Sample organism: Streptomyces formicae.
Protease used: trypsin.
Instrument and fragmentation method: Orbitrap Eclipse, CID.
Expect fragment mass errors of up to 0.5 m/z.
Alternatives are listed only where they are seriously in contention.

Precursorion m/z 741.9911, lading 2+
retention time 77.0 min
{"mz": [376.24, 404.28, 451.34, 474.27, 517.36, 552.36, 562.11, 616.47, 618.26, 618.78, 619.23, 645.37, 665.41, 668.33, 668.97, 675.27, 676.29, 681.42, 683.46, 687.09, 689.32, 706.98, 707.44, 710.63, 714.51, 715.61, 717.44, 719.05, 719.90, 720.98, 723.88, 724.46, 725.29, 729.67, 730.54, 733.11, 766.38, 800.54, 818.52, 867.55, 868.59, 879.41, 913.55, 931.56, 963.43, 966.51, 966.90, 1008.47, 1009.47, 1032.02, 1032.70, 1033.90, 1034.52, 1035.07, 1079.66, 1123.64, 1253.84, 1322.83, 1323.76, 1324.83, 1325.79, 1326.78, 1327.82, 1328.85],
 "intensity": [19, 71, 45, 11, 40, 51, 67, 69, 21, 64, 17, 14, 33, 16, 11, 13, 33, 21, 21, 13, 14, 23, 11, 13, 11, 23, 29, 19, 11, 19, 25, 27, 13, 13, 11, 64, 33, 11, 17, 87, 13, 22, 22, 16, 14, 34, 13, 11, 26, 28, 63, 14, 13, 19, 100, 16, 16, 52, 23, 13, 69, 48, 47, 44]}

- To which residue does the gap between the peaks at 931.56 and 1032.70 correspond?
  For a gap of 101.14, the match is threonine (T), with residue mass 101.05.

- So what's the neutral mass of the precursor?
  Evaluating 2 × (m/z − 1.00728) gives 1481.968 Da.

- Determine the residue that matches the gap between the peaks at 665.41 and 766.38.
  Peak-to-peak difference 100.97; matches threonine (T), residue mass 101.05.

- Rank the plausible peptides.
  #1 [TMTpro]-VLVTTLTK[TMTpro] [0.99]

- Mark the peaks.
  451.34 -> y1 | 552.36 -> y2 | 665.41 -> y3 | 766.38 -> y4 | 867.55 -> y5 | 966.51 -> y6 | 1079.66 -> y7 | 404.28 -> b1 | 517.36 -> b2 | 616.47 -> b3 | 717.44 -> b4 | 818.52 -> b5 | 931.56 -> b6 | 1032.70 -> b7 | 800.54 -> b5-H2O | 913.55 -> b6-H2O | 376.24 -> a1 | 733.11 -> precursor-H2O²⁺ | 868.59 -> y5+i

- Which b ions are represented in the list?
  b1, b2, b3, b4, b5, b6 and b7.

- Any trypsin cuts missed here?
  Missed cleavages: none.